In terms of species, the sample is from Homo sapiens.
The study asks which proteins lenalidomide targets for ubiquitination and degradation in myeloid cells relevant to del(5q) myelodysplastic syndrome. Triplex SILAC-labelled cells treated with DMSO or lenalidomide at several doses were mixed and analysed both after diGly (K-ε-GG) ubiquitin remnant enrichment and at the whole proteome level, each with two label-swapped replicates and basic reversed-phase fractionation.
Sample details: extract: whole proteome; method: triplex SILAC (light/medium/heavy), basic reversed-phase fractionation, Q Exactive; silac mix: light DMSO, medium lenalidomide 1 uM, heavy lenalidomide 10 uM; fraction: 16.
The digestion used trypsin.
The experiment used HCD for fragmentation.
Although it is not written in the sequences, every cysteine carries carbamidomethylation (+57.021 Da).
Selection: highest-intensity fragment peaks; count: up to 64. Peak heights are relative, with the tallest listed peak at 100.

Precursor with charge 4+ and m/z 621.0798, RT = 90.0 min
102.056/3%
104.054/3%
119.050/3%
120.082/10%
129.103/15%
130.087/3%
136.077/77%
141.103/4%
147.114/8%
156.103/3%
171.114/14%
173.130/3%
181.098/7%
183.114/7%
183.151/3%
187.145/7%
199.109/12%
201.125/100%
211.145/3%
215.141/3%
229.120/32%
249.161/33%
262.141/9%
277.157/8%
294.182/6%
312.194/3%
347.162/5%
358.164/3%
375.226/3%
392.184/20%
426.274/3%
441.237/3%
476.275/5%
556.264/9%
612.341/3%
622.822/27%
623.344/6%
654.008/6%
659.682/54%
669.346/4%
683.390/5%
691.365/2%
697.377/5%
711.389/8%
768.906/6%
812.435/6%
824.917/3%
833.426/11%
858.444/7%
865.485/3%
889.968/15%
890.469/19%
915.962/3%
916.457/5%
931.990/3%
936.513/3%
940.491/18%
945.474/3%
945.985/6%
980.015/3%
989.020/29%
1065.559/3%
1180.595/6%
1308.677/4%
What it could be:
#1 DLYLPTIEDIKDEANKFTIDK: 99%
Mods: none; Molecular formula: C112H177N25O38; Matched intensity: 85%; Species: Homo sapiens; Precursor neutral mass: 2480.290 Da
Assignments: 147.11 -> y1 | 262.14 -> y2 | 375.23 -> y3 | 476.28 -> y4 | 623.34 -> y5 | 865.49 -> y7 | 936.51 -> y8 | 1065.56 -> y9 | 1180.60 -> y10 | 1308.68 -> y11 | 711.39 -> y12(2+) | 768.91 -> y13(2+) | 833.43 -> y14(2+) | 889.97 -> y15(2+) | 940.49 -> y16(2+) | 989.02 -> y17(2+) | 659.68 -> y17(3+) | 697.38 -> y18(3+) | 229.12 -> b2 | 392.18 -> b3 | 669.35 -> b17(3+) | 129.10 -> y1-18 | 130.09 -> y1-17 | 824.92 -> y14-17(2+) | 980.02 -> y17-18(2+) | 201.13 -> a2 | 171.11 -> PT-28 internal | 181.10 -> PT-18 internal | 183.15 -> LP-28 internal | 187.15 -> TI-28 internal | 199.11 -> PT internal | 211.15 -> LP internal | 215.14 -> TI internal | 249.16 -> LY-28 internal | 277.16 -> LY internal | 294.18 -> LPT-18 internal | 312.19 -> LPT internal | 358.16 -> IED internal | 441.24 -> PTIE internal | 556.26 -> PTIED internal | 102.06 -> Imm-E | 120.08 -> Imm-F | 136.08 -> Imm-Y | 890.47 -> y15(2+) isotope